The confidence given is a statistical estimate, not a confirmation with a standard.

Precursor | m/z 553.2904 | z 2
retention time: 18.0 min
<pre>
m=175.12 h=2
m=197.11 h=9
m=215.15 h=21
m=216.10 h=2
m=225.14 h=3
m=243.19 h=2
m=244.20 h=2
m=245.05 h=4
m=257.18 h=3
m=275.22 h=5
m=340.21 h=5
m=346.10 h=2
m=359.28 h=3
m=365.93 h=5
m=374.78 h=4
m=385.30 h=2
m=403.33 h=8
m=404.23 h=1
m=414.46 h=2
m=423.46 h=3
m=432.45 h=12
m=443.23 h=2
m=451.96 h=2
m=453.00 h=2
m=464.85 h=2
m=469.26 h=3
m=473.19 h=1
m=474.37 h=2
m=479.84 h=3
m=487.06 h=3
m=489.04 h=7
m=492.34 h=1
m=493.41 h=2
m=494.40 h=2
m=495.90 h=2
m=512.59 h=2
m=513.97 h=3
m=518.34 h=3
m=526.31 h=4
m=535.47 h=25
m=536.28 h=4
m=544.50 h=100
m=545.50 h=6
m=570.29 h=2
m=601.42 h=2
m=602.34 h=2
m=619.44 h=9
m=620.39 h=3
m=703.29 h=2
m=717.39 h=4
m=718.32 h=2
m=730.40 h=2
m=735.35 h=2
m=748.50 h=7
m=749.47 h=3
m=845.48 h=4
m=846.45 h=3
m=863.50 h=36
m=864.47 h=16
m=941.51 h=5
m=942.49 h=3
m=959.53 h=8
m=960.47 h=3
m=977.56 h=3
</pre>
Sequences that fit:
* EIDETDKKK	99%
Modified residues: none | Molecular formula: C46H80N12O19 | Monoisotopic mass: 1104.5663 Da | Precursor mass error: -0.0 ppm | Matched intensity: 65% | Cleavages seen: 6 of 8 | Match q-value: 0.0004 | Measured neutral mass: 1104.566 Da | Order not fixed by the main ion series: E1-I2
Interpreted peaks:
215.15 → a2+
225.14 → b2-H2O+
243.19 → b2+
257.18 → y2-H2O+
275.22 → y2+
340.21 → b3-H2O+
374.78 → y6++
403.33 → y3+
404.23 → y3+ isotope
432.45 → y7++
469.26 → b4-H2O+
518.34 → y4+
544.50 → precursor-H2O++
570.29 → b5-H2O+
602.34 → y5-NH3+
619.44 → y5+
620.39 → y5+ isotope
703.29 → b6+
748.50 → y6+
749.47 → y6+ isotope
845.48 → y7-H2O+
863.50 → y7+
864.47 → y7+ isotope
941.51 → b8-H2O+

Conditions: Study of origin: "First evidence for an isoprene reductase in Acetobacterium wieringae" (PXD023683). The proteins had been digested by trypsin. Run on Orbitrap Fusion Lumos, fragmented with HCD. Fragment m/z values are accurate only to about 0.5.